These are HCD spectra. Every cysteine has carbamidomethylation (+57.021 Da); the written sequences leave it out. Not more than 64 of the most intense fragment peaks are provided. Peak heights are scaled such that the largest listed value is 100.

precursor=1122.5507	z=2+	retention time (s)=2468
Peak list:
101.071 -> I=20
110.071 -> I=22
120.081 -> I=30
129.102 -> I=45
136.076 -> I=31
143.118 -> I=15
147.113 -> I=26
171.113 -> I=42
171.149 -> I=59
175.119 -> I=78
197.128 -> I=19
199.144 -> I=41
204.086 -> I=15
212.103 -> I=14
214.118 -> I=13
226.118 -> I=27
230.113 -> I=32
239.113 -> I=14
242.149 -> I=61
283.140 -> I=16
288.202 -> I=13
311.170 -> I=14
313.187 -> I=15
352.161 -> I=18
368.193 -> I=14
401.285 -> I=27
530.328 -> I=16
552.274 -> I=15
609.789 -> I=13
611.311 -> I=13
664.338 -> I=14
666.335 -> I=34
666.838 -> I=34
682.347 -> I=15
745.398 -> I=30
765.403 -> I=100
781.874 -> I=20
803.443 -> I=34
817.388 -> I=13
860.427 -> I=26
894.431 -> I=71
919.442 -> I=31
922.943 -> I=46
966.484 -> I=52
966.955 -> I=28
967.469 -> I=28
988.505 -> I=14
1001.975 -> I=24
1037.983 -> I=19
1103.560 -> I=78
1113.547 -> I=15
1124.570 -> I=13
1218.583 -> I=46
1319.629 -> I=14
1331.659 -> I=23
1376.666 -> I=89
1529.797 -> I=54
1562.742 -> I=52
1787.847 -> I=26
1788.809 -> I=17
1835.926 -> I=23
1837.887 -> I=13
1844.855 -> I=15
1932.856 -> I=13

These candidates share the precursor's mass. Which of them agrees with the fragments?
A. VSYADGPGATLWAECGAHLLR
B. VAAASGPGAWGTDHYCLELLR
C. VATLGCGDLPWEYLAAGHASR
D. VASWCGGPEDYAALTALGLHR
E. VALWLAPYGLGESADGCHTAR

B
How many b and y ions match? 4 for A, 22 for B, 2 for C, 2 for D and 2 for E.

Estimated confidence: 0.99
Fragment annotation: {"175.12": "y1", "288.20": "y2", "401.29": "y3", "530.33": "y4", "803.44": "y6", "1103.56": "y8", "1218.58": "y9", "1319.63": "y10", "1376.67": "y11", "1562.74": "y12", "781.87": "y12++", "817.39": "y13++", "1787.85": "y15", "894.43": "y15++", "1844.86": "y16", "922.94": "y16++", "1001.98": "y18++", "171.11": "b2", "242.15": "b3", "313.19": "b4", "611.31": "b8", "682.35": "b9", "664.34": "b9-H2O", "143.12": "a2", "1113.55": "p-H2O++", "212.10": "internal-GPG", "214.12": "internal-AAA", "226.12": "internal-PGA", "230.11": "internal-AAS", "283.14": "internal-GPGA", "110.07": "immonium H", "136.08": "immonium Y"}